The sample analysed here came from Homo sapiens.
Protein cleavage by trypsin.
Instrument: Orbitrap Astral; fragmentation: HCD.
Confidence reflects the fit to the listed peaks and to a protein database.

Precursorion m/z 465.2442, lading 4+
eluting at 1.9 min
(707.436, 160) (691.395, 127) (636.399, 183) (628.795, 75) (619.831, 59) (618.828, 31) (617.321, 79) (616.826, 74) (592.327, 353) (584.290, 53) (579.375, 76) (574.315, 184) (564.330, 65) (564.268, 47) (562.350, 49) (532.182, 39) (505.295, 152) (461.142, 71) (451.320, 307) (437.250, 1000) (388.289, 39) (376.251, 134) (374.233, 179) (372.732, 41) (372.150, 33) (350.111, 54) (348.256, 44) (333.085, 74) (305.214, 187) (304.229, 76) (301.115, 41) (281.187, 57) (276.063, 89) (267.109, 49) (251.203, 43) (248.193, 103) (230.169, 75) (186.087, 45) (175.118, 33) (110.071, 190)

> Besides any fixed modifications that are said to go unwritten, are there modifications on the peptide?
Yes, the peptide bears a TMTpro tag on the N-terminus, carbamidomethylation on C5 and a TMTpro tag on K12.

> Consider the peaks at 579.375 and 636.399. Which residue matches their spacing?
The residue matching the gap of 57.024 is glycine (G), residue mass 57.021.

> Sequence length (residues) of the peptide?
Its length is 12 residues.

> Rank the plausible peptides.
(+304.21)-AESVC(+57.02)DGQAGQK(+304.21)
Confidence: very high, 99%

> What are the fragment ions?
y(1) (451.320); y(2) (579.375); y(3) (636.399); y(4) (707.436); y(8)++ (584.290); b(1) (376.251); b(2) (505.295); b(3) (592.327); b(4) (691.395); y(2)-NH3 (562.350); b(3)-H2O (574.315); a(1) (348.256); a(3) (564.330); int. DGQ (301.115); int. C(+57.02)DG (333.085); int. DGQA (372.150); int. C(+57.02)DGQ (461.142); whole tag (305.214)

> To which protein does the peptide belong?
Isoform 2 of Breast carcinoma-amplified sequence 1 (BCAS1, O75363-2), residues 313 to 324.